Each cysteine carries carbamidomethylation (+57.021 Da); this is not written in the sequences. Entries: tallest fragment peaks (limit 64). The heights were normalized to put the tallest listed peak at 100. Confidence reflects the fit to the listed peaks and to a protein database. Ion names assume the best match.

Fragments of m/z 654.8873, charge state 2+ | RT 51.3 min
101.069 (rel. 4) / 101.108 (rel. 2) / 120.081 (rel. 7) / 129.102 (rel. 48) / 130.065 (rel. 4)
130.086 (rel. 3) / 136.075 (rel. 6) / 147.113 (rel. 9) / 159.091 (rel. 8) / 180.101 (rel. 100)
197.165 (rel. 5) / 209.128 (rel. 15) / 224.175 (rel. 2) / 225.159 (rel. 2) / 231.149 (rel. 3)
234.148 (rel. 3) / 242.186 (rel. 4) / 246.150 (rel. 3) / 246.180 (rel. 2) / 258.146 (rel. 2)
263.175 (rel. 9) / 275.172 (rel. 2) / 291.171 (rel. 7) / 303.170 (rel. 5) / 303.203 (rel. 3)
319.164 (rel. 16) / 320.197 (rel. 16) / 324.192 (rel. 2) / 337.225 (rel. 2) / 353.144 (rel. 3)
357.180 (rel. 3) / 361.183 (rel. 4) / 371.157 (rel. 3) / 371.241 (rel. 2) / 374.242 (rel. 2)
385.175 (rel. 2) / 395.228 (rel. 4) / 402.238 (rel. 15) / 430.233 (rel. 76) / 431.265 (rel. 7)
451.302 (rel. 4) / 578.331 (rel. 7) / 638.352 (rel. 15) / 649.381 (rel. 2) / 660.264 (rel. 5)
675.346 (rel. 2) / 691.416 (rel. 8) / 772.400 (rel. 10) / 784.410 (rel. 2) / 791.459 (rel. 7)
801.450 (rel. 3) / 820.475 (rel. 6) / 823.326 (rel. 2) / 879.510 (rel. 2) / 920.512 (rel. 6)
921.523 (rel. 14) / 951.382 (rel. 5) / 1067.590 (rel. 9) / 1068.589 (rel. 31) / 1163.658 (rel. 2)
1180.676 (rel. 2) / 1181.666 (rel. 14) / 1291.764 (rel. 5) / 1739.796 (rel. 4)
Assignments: 101.108 -> a1; 120.081 -> F immonium; 129.102 -> y1-H2O; 130.086 -> y1-NH3; 147.113 -> y1; 224.175 -> b2-H2O; 225.159 -> b2-NH3; 242.186 -> b2; 246.180 -> y2; 303.203 -> y3; 371.241 -> b3-H2O; 431.265 -> y4; 578.331 -> y5; 691.416 -> y6; 920.512 -> y8; 1067.590 -> y9; 1163.658 -> y10-NH3; 1180.676 -> y10
Possible sequences: {"KLFTQLFQGVK": "90%"}
Chemical formula: C63H101N15O15
Matched intensity: 21%
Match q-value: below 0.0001
Measured neutral mass: 1307.760 Da

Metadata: This sample is of Sordaria macrospora origin. The sample: strain: R19027 (wild type); genotype: wild type; genome: PRJNA391581; material: mycelium; time: 7 days; medium: BMM liquid medium; method: trypsin digestion, pH 8. The protease here was trypsin.